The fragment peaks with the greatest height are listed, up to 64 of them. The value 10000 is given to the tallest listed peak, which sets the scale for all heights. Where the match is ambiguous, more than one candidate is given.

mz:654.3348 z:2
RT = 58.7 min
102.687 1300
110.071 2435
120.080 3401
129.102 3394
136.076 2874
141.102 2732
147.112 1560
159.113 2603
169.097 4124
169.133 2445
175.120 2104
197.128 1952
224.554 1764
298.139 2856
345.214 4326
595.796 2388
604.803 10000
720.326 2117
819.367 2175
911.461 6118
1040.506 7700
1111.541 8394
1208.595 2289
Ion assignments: 147.112 y(1) +K, 345.214 y(3) +PT, 911.461 y(8), 1040.506 y(9) +E, 1111.541 y(10) +A, 1208.595 y(11) +P, 604.803 y(11) 2+, 197.128 b(2) +VP, 129.102 y(1)-H2O, 595.796 y(11)-H2O 2+, 169.133 a(2), 141.102 internal PA-CO, 169.097 internal PA, 298.139 internal PAE, 120.080 imm F
Proposed peptide: VPAEGSFQFPTK - 0.99
Modified residues: none | Error: -0.5 ppm | Explained intensity: 79% | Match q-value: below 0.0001 | Protein: General transcription factor IIH subunit 4 (GTF2H4, S8G4F6) | Location: 245-256 | Taxon: Toxoplasma gondii

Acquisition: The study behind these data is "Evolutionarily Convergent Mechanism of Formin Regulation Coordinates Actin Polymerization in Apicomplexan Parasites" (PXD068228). The biological source of the sample is Toxoplasma gondii ME49. The proteins had been digested by trypsin. Recorded on Orbitrap Eclipse.